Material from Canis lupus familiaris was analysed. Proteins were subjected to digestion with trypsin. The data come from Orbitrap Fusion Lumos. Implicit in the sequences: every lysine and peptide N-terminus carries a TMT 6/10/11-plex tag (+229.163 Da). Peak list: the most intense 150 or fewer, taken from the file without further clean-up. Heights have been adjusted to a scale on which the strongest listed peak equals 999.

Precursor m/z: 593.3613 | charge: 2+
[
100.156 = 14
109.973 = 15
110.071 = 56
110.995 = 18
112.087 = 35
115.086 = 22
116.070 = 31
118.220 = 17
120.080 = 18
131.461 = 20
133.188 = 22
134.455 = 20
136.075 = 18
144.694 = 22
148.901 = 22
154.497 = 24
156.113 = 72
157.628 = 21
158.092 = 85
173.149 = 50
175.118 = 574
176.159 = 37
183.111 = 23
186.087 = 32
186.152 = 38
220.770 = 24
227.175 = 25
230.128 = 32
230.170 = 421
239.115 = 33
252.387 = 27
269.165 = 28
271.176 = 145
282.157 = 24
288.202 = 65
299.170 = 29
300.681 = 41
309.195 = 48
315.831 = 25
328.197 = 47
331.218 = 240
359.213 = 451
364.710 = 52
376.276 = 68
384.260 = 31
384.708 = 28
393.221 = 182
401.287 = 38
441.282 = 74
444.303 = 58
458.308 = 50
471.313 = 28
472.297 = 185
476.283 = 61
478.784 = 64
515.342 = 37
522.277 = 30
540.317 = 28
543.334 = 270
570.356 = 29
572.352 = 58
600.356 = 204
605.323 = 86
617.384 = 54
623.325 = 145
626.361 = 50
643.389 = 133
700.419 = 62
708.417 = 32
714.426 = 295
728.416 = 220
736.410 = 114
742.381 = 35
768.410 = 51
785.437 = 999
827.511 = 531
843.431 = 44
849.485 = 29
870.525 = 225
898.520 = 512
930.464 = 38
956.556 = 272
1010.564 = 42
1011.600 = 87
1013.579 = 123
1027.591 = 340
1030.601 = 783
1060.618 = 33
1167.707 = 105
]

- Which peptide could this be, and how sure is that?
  {"ELAGQGLLR": "99%"}

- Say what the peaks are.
  175.118	y1 +R
288.202	y2 +L
401.287	y3 +L
458.308	y4 +G
643.389	y6 +GQ
714.426	y7 +A
827.511	y8 +L
359.213	b1 +E
472.297	b2 +L
543.334	b3 +A
600.356	b4 +G
728.416	b5 +Q
785.437	b6 +G
898.520	b7 +L
1011.600	b8 +L
158.092	y1-NH3
271.176	y2-NH3
384.260	y3-NH3
441.282	y4-NH3
626.361	y6-NH3
768.410	b6-NH3
331.218	a1
444.303	a2
515.342	a3
700.419	a5
870.525	a7
186.087	internal-GQ
227.175	internal-LL
299.170	internal-QGL
112.087	immonium R-NH3
230.170	whole tag

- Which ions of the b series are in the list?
  b1, b2, b3, b4, b5, b6, b7 and b8.

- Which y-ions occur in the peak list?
  y1, y2, y3, y4, y6, y7 and y8.

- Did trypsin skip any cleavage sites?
  Missed cleavages: none.

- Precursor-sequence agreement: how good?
  m/z calculated: 593.3613. Resulting error: 0.0 ppm.